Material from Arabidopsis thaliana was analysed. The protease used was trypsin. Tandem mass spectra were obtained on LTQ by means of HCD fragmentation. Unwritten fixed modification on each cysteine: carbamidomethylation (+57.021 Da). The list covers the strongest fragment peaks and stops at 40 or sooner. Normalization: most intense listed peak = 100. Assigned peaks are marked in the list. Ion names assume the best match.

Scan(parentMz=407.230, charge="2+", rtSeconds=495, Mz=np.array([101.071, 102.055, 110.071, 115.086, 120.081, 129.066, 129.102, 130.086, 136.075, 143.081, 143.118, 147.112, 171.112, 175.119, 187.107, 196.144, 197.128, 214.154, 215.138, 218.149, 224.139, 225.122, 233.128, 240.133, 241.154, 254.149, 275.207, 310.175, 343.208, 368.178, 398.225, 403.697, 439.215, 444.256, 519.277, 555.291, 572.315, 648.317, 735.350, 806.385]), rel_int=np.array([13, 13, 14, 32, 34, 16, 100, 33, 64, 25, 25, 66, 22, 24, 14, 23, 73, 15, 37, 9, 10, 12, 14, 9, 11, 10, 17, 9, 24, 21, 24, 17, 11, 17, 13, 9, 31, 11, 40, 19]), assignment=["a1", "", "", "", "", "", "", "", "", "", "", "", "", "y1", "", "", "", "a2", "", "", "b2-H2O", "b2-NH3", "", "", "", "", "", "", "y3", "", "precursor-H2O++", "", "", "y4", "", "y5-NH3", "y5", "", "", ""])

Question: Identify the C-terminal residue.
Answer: R, arginine.

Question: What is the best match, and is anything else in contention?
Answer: QIQTPAR (very likely)

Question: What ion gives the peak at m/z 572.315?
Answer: m/z 572.315 is assigned as y5, that is, the last 5 residues (QTPAR), charge 1+.

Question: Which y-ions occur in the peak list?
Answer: y1, y3, y4 and y5.

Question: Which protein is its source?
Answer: Serine/threonine protein phosphatase 2A 55 kDa regulatory subunit B beta isoform (PP2AB2, Q39247), residues 436 to 442; it is shared, with other genes numbering 2.